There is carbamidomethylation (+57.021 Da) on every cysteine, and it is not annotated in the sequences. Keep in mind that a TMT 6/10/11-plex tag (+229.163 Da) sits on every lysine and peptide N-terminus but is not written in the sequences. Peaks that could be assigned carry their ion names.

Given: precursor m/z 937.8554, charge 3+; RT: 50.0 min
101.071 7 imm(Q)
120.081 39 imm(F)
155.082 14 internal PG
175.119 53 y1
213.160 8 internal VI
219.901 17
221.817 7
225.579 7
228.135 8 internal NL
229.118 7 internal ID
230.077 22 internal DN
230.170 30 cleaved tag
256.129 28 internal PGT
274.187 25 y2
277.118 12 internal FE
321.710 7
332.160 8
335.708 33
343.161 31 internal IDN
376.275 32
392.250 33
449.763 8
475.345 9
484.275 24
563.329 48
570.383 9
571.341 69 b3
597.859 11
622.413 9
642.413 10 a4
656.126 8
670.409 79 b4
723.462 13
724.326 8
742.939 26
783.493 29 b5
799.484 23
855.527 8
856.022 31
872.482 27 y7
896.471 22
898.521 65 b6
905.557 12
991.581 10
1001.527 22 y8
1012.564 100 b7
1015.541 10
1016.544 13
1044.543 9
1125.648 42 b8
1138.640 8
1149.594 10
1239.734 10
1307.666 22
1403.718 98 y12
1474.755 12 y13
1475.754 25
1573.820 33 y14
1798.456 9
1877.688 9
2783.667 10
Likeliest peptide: INNVIDNLIVAPGTFEVQIEEVR
How sure: high, 99%
Elemental formula: C123[13C]4H208N31[15N]O39; Monoisotopic mass: 2810.5381 Da; Mass error: +2.2 ppm; Bonds covered: 13 of 22; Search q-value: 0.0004; Protein match: Interleukin enhancer-binding factor 2 (ILF2, Q12905); Protein positions: 81-103; Observed mass: 2810.544 Da

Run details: Species sampled: Homo sapiens. Proteolysis was carried out with trypsin. Ions fragmented via HCD.